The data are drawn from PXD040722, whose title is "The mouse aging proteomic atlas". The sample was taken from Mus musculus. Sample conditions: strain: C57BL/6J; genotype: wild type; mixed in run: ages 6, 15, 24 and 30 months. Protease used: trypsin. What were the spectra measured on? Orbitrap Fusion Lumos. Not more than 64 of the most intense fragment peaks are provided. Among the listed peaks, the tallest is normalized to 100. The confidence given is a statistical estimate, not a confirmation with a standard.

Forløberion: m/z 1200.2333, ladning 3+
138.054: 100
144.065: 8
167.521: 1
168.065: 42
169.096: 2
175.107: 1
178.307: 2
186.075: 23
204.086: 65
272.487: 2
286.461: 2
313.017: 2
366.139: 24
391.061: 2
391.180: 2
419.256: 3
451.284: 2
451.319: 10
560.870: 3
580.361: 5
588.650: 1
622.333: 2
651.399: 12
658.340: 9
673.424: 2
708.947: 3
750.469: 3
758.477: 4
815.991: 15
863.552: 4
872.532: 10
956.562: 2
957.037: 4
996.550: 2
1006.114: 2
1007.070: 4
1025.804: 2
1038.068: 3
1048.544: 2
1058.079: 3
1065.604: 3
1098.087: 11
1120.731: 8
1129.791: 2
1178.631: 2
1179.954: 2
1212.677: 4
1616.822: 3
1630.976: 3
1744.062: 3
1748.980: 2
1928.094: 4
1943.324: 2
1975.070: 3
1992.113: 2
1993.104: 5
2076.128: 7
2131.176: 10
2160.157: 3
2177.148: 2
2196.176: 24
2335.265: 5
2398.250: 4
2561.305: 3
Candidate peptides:
  [+304.2071]-NM[+15.9949]TLFSDLVAEK[+304.2071], glycosylated (about 1607 Da of glycan, composition uncertain) | probable, 90%
Identified fragments: 451.32 y1, 580.36 y2, 651.40 y3, 750.47 y4, 863.55 y5, 1065.60 y7, 1212.68 y8, 419.26 b1, 1178.63 b8-64, 138.05 oxonium HexNAc fragment, 144.07 oxonium HexNAc fragment, 168.07 oxonium HexNAc-2H2O, 186.08 oxonium HexNAc-H2O, 204.09 oxonium HexNAc, 366.14 oxonium HexHexNAc, 996.55 Y0^2+, 1098.09 Y1^2+, 2398.25 Y2